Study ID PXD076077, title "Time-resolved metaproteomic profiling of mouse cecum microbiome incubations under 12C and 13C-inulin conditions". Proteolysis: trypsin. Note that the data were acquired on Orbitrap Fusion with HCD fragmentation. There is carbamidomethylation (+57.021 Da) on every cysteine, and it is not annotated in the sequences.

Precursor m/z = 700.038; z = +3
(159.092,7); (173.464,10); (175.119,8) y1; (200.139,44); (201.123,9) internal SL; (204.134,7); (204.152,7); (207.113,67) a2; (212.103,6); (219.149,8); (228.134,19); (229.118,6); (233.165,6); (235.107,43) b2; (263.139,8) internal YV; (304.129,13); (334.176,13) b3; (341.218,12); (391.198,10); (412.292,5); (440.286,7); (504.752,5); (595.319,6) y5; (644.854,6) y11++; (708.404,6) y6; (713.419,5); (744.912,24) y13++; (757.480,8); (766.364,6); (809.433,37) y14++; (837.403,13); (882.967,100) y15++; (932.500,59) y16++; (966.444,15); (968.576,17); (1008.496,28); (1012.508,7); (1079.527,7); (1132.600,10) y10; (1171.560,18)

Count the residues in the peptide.
Its length is 18 residues.

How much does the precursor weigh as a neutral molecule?
Subtract 1.00728 from the m/z and multiply the result by 3: 2097.092 Da.

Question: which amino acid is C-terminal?
Arginine, symbol R.

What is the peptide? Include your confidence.
AYVFESLRPTPELSYAVR [confident, 99%]